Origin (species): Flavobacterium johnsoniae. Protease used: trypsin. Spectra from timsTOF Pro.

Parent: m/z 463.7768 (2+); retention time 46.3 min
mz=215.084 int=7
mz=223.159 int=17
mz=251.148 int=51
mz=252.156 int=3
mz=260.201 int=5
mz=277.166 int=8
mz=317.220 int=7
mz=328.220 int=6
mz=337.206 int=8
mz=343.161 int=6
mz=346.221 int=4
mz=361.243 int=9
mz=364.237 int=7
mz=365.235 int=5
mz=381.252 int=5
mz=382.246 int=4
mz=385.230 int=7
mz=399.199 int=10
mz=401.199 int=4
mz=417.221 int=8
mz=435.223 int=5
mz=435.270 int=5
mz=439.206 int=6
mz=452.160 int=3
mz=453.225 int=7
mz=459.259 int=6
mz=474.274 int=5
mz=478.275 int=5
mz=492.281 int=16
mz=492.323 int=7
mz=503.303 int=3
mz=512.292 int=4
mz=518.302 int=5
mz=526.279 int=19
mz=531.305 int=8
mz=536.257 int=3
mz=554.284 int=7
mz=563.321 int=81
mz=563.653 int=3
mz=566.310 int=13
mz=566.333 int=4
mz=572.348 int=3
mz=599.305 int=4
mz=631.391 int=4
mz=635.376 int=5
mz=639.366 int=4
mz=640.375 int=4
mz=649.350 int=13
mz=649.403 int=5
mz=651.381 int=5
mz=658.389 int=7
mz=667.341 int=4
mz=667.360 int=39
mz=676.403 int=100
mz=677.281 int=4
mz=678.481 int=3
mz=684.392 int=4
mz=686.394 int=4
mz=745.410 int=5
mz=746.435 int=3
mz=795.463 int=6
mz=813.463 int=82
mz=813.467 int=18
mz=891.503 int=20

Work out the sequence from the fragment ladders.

The uncharged mass of the precursor at m/z 463.7768 (2+) is 925.539 Da.

Take water plus a proton (19.018) as the start and read the y series from the C-terminus:
y2 260.201: +241.183 = a gap, perhaps K + L/I
y3 361.243: +101.042 = T
y4 492.281: +131.038 = M
y5 563.321: +71.040 = A
y6 676.403: +113.082 = L/I
y7 813.467: +137.064 = H
From the last y ion to the whole peptide (MH+): 113.08 = L/I

Here is the b series, read from the N-terminus and starting from a proton (1.007):
b2 251.148: +250.141 = a gap, perhaps H + L/I
b3 364.237: +113.089 = L/I
b4 435.270: +71.033 = A
b5 566.310: +131.040 = M
b6 667.360: +101.050 = T
(MH+ - H2O) less the final b ion: 241.18 = a gap, perhaps K + L/I

So far the sequence reads LHLAMT<gap 241.183>, with masses in place of the unread parts. Read L as L or I.

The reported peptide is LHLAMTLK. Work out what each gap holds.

241.183: LK, 241.179 by calculation
The whole peptide comes to 925.542 Da, against 925.539 measured.

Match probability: 0.99
Marked peaks: 223.159: a2, 251.148: b2, 260.201: y2, 346.221: b3-18, 361.243: y3, 364.237: b3, 435.270: b4, 453.225: internal HLAM, 474.274: y4-18, 492.281: y4, 563.321: y5, 566.310: b5, 639.366: a6, 649.350: b6-18, 658.389: y6-18, 667.360: b6, 676.403: y6, 795.463: y7-18, 813.467: y7